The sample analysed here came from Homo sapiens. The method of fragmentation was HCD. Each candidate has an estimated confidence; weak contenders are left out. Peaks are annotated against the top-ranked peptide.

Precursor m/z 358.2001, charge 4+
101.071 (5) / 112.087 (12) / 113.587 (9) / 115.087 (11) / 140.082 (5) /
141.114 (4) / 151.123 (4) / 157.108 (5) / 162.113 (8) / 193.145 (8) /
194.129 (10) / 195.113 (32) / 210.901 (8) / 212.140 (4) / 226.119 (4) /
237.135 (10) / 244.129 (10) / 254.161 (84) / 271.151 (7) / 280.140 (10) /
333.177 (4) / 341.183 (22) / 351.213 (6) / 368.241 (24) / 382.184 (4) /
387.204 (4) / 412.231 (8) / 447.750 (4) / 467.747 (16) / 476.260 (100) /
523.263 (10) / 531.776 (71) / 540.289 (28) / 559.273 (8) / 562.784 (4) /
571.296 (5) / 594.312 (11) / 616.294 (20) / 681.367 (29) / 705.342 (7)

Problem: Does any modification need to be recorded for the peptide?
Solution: No, none.

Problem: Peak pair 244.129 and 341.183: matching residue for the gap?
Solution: The gap comes to 97.054. The residue that fits is proline (P), residue mass 97.053.

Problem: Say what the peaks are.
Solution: [(244.129, "y2 +PQ"), (341.183, "y3 +P"), (681.367, "y6 +PSR"), (447.750, "y8++ +GR"), (476.260, "y9++ +G"), (540.289, "y10++ +Q"), (254.161, "b2 +RP"), (351.213, "b3 +P"), (226.119, "y2-H2O"), (467.747, "y9-NH3++"), (531.776, "y10-NH3++"), (237.135, "b2-NH3"), (195.113, "int PP"), (271.151, "int GGR"), (101.071, "Imm-Q"), (112.087, "Imm-R-NH3")]

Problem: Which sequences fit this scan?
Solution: RPPQGGRPSRPPQ
Estimated confidence: confident

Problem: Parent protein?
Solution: Basic salivary proline-rich protein 2 (PRB2, P02812), residues 404 to 416; number of other genes with the same peptide: 1.

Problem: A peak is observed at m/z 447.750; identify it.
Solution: m/z 447.750, ion y8++, the last 8 residues (GRPSRPPQ), charge 2+.

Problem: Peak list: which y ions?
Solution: y2, y3, y6, y8, y9 and y10.

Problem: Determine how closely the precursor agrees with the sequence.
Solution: The error is +1.0 ppm relative to the theoretical m/z of 358.1997.